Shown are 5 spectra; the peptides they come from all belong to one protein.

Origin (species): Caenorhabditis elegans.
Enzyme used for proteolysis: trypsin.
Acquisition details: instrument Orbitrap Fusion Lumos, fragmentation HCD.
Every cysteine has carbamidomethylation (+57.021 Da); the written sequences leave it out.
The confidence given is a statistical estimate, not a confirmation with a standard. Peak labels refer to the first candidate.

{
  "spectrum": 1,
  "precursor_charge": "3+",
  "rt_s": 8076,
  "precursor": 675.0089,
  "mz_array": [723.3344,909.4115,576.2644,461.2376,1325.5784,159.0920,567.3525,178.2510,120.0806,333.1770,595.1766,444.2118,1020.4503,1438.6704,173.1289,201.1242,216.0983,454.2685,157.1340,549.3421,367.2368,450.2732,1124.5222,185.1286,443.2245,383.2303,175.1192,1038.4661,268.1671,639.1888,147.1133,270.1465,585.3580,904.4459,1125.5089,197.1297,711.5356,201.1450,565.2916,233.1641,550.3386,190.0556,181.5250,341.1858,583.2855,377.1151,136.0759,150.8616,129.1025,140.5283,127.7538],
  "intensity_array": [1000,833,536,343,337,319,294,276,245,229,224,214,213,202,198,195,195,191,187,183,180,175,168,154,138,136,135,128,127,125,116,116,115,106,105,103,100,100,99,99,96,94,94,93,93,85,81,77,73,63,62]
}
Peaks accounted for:
mz,ion
147.1133,y1
333.1770,y3
461.2376,y4
576.2644,y5
723.3344,y6
909.4115,y7
1325.5784,y12
1438.6704,y13
185.1286,b2
585.3580,b6
129.1025,y1-H2O
443.2245,y4-H2O
444.2118,y4-NH3
1020.4503,y8-NH3
268.1671,b3-H2O
367.2368,b4-H2O
454.2685,b5-H2O
567.3525,b6-H2O
157.1340,a2
173.1289,internal TV-CO
201.1242,internal TV
216.0983,internal SQ
120.0806,immonium F
159.0920,immonium W
Candidate: IATVSILGGSSQWFDQGEK
Assignment confidence: almost certain

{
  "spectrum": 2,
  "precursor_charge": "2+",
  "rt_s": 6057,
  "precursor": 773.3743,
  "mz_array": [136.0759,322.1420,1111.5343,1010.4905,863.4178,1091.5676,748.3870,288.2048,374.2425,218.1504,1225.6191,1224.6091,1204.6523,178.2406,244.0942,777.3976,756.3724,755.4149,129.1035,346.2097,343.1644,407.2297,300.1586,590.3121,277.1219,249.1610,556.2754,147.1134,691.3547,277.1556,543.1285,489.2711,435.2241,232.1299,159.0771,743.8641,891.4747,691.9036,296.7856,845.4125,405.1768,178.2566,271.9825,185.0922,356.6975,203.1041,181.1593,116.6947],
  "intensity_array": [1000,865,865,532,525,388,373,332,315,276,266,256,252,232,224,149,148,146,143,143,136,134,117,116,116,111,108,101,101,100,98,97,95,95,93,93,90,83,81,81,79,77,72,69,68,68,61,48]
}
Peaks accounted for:
mz,ion
147.1134,y1
218.1504,y2
374.2425,y4
489.2711,y5
590.3121,y6
691.3547,y7
748.3870,y8
863.4178,y9
1010.4905,y10
1111.5343,y11
556.2754,y11²⁺
1224.6091,y12
159.0771,b2
322.1420,b3
435.2241,b4
129.1035,y1-H2O
845.4125,y9-H2O
407.2297,a4
185.0922,internal TT-H2O
203.1041,internal TT
249.1610,internal YL-CO
277.1556,internal YL
343.1644,internal DGVA
136.0759,immonium Y
1225.6191,y12+i
Candidate: TGYLTFDGTTDGVAK
Assignment confidence: almost certain

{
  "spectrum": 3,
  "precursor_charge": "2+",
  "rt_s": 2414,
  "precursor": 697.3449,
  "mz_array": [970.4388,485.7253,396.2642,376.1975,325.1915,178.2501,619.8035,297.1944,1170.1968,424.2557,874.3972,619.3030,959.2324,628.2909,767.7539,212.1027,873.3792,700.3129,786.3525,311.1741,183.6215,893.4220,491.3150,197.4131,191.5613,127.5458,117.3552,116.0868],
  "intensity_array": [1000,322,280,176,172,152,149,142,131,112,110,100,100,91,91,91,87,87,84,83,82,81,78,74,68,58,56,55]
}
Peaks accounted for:
mz,ion
376.1975,y4
628.2909,y6
786.3525,y8
873.3792,y9
970.4388,y10
485.7253,y10²⁺
619.3030,y13²⁺
311.1741,b4
424.2557,b5
396.2642,a5
212.1027,internal GGP
325.1915,internal GGPL
619.8035,y13²⁺+i
Candidate: VGGPLPSSAHDSGGR
Assignment confidence: almost certain

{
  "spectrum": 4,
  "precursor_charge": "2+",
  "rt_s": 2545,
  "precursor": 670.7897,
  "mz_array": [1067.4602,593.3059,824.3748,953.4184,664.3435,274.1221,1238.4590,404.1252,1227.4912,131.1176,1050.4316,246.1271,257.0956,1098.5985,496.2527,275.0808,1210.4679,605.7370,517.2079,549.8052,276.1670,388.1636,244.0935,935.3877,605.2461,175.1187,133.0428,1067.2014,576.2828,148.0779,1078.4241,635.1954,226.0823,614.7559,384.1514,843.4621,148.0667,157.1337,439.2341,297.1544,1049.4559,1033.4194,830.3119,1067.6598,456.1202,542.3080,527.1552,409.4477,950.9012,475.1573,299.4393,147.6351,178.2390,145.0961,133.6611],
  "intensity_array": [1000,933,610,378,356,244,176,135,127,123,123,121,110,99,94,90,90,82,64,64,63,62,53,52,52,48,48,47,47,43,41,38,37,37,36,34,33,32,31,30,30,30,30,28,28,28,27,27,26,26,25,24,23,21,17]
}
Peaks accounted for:
mz,ion
175.1187,y1
276.1670,y2
439.2341,y3
496.2527,y4
593.3059,y5
297.1544,y5²⁺
664.3435,y6
824.3748,y7
953.4184,y8
1067.4602,y9
1227.4912,y10
274.1221,b2
388.1636,b3
517.2079,b4
576.2828,y5-NH3
1049.4559,y9-H2O
1050.4316,y9-NH3
1210.4679,y10-NH3
605.2461,y10-H2O²⁺
605.7370,y10-NH3²⁺
246.1271,a2
226.0823,internal NE-H2O
244.0935,internal NE
275.0808,internal CN
404.1252,internal CNE
133.0428,immonium C(cam)
Candidate: LCNECAPGYTR
Assignment confidence: almost certain

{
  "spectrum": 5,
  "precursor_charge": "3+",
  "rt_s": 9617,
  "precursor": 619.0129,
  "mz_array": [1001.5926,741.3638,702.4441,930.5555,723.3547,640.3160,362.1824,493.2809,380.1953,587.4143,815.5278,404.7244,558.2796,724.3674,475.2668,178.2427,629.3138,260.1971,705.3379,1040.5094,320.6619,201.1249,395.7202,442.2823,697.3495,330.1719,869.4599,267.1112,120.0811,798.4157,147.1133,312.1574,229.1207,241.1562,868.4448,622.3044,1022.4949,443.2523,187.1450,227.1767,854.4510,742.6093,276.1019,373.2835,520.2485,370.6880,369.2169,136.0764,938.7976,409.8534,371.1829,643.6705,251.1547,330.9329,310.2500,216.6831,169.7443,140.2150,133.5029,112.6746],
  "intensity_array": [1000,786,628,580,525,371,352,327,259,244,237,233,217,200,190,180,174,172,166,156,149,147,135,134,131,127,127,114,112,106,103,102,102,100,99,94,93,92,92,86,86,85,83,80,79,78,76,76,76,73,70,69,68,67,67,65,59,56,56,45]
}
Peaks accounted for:
mz,ion
147.1133,y1
260.1971,y2
373.2835,y3
187.1450,y3²⁺
587.4143,y5
702.4441,y6
815.5278,y7
930.5555,y8
1001.5926,y9
267.1112,b2
380.1953,b3
493.2809,b4
640.3160,b5
320.6619,b5²⁺
741.3638,b6
371.1829,b6²⁺
854.4510,b7
1040.5094,b9
798.4157,b14²⁺
362.1824,b3-H2O
475.2668,b4-H2O
622.3044,b5-H2O
723.3547,b6-H2O
1022.4949,b9-H2O
201.1249,internal DL-CO
227.1767,internal LL
229.1207,internal DL
443.2523,internal LDTL
Candidate: EHLLM(+15.99)TLADLDTLLIK
Assignment confidence: almost certain

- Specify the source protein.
  Basement membrane proteoglycan (unc-52, Q06561).